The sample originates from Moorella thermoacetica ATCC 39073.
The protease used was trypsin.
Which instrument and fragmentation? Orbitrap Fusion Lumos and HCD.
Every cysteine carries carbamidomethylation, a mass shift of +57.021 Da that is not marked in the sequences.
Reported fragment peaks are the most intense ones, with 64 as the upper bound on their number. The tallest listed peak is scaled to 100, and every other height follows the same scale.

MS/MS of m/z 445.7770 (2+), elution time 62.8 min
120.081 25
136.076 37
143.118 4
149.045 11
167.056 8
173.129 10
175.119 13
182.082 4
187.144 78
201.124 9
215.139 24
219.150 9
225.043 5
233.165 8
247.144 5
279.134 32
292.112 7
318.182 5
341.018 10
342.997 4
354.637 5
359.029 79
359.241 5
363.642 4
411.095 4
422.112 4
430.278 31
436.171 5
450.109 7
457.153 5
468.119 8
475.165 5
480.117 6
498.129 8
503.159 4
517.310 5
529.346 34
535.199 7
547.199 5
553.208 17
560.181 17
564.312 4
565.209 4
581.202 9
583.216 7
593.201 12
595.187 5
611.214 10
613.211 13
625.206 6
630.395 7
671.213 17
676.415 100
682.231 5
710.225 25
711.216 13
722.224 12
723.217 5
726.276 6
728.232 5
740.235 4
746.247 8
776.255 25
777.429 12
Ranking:
1. TLFVALAR, 99%
PTMs: none | Calculated mass: 889.5385 Da | Backbone bonds with an ion: 5 of 7 | Observed mass: 889.539 Da | Order taken from the database: T1-L2, L6-A7
Peak annotations: 120.081: imm(F); 175.119: y1+; 187.144: a2+; 215.139: b2+; 318.182: int. FVA; 359.241: y3+; 430.278: y4+; 529.346: y5+; 676.415: y6+